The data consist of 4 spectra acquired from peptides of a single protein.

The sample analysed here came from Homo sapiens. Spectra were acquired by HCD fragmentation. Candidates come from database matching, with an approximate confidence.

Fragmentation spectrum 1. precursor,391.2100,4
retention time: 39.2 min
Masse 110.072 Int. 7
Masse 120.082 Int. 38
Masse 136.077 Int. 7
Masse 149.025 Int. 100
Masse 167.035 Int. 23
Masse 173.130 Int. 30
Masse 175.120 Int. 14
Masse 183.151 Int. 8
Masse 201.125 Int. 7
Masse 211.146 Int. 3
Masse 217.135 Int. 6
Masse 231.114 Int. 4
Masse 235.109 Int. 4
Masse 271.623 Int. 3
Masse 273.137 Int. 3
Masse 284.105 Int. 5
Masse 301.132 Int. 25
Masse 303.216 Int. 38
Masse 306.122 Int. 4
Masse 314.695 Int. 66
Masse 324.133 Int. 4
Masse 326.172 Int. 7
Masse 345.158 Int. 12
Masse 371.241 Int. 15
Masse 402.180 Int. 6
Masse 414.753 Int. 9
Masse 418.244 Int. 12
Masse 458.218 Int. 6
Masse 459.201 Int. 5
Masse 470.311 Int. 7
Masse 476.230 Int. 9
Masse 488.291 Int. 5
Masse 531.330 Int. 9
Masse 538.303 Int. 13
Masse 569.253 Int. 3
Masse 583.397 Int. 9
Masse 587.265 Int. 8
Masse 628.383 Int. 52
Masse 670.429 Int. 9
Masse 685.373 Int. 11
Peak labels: y1 175.120; y2 303.216; y3 418.244; y4 531.330; y5 628.383; y5(2+) 314.695; y6(2+) 371.241; y7(2+) 414.753; y8(2+) 488.291; b2 301.132; b3 402.180; b4 459.201; b5 587.265; b5-18 569.253; a2 273.137; int(SL-28) 173.130; int(LP-28) 183.151; int(SL) 201.125; int(LP) 211.146; int(FS) 235.109; int(PID) 326.172; immonium H 110.072; immonium F 120.082; immonium Y 136.077
Sequences that fit:
* YHTGQFSLPIDKR (0.99)

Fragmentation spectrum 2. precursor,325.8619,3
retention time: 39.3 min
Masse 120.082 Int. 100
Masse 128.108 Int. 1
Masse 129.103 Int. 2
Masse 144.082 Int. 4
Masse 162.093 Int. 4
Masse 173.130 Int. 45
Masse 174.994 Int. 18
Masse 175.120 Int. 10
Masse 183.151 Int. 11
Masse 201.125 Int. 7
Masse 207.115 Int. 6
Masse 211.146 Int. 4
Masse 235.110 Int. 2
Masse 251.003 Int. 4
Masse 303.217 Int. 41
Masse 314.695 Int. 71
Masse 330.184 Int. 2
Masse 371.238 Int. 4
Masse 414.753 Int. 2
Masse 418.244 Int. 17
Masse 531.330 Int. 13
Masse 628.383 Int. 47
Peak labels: y1 175.120; y2 303.217; y3 418.244; y4 531.330; y5 628.383; y5(2+) 314.695; y6(2+) 371.238; y7(2+) 414.753; b2 235.110; b3-18 330.184; a2 207.115; int(SL-28) 173.130; int(LP-28) 183.151; int(SL) 201.125; int(LP) 211.146; immonium F 120.082
Sequences that fit:
* FSLPIDKR (0.99)

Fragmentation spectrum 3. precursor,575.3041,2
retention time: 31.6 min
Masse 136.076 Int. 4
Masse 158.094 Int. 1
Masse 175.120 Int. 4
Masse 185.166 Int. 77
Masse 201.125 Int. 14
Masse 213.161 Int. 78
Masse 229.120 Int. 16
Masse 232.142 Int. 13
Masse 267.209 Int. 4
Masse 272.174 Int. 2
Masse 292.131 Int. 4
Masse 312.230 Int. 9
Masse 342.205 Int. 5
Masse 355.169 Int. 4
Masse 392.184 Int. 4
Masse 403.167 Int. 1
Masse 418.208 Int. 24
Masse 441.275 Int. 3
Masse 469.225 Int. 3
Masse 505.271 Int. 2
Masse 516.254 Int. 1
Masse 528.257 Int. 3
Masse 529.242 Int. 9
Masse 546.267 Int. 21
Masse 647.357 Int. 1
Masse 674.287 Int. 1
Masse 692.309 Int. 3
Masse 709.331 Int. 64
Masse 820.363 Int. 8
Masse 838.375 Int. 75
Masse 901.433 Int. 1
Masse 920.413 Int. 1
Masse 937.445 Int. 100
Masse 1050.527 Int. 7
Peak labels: y1 175.120; y2 232.142; y4 418.208; y5 546.267; y6 709.331; y6(2+) 355.169; y7 838.375; y8 937.445; y8(2+) 469.225; y9 1050.527; b2 213.161; b3 312.230; b4 441.275; y1-17 158.094; y5-18 528.257; y5-17 529.242; y6-17 692.309; y7-18 820.363; y8-17 920.413; b8-17 901.433; a2 185.166; int(VE-28) 201.125; int(VE) 229.120; int(YQ) 292.131; int(LVE) 342.205; int(VEY) 392.184; int(LVEY) 505.271; immonium Y 136.076
Sequences that fit:
* VLVEYQGEGR (0.99)

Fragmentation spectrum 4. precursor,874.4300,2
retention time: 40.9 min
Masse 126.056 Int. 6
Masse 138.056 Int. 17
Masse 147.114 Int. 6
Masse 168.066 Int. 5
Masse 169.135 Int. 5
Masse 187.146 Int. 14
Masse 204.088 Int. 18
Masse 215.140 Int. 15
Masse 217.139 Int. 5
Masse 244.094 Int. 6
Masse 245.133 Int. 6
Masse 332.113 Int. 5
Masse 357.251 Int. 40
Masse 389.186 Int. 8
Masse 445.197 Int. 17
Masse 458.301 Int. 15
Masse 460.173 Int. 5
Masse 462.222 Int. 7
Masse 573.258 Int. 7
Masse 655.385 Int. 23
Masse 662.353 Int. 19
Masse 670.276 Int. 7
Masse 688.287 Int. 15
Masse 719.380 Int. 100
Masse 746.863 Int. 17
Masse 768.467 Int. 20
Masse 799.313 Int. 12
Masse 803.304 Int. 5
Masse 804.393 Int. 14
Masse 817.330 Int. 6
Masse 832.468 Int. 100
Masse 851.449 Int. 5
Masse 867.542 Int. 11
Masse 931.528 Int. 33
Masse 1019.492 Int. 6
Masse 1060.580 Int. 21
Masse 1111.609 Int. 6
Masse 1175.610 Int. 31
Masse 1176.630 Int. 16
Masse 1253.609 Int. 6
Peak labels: y1 147.114; y3 357.251; y4 458.301; y6 662.353; y7 719.380; y8 832.468; y9 931.528; y10 1060.580; y11 1175.610; b2 215.140; b4 445.197; b5 573.258; b6 688.287; b7 817.330; y7-64 655.385; y8-64 768.467; y9-64 867.542; y11-64 1111.609; b6-18 670.276; b7-18 799.313; a2 187.146; int(DQ) 244.094; int(TDD) 332.113; int(TDDQ) 460.173
Sequences that fit:
* LTDDQDEVLGGM(ox)TPLK (0.99)

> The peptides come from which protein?
N-acetylglucosamine-6-sulfatase (GNS, P15586).

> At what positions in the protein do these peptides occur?
LTDDQDEVLGGMTPLK (53-68), YHTGQFSLPIDKR (329-341), FSLPIDKR (334-341), VLVEYQGEGR (412-421).

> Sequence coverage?
That is 39 of 552 residues, so 7%.